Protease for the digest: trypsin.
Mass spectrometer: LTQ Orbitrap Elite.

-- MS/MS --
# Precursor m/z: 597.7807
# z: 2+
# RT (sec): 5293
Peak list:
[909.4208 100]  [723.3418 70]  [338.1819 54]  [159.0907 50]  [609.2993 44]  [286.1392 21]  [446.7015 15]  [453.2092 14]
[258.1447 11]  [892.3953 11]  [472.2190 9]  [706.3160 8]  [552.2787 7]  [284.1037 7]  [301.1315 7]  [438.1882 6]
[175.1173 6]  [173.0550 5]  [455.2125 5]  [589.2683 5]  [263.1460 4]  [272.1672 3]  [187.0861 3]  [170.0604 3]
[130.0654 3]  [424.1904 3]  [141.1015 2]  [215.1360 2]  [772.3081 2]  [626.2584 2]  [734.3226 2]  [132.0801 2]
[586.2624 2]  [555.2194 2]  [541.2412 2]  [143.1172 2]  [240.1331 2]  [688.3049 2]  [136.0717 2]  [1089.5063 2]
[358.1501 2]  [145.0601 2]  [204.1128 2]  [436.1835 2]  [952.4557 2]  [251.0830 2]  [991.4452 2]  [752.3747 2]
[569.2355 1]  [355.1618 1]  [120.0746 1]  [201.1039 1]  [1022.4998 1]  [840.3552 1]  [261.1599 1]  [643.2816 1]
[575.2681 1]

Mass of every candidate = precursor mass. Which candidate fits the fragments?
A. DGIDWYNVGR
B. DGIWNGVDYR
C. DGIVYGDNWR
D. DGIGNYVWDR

B, namely DGIWNGVDYR. Count the b and y ions that match: 6 for A, 14 for B, 6 for C and 6 for D.

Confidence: 0.99
Ions assigned: a2 at 145.0601 | immonium W at 159.0907 | b2 at 173.0550 | y1 at 175.1173 | a3 at 258.1447 | b3 at 286.1392 | internal WN at 301.1315 | y2 at 338.1819 | internal WNG at 358.1501 | y3-NH3 at 436.1835 | y7-NH3²⁺ at 446.7015 | y3 at 453.2092 | y7²⁺ at 455.2125 | b4 at 472.2190 | y4 at 552.2787 | b5-NH3 at 569.2355 | b5 at 586.2624 | prec-NH3²⁺ at 589.2683 | y5 at 609.2993 | b6-NH3 at 626.2584 | b6 at 643.2816 | y6-NH3 at 706.3160 | y6 at 723.3418 | b8-NH3 at 840.3552 | y7-NH3 at 892.3953 | y7 at 909.4208 | y8 at 1022.4998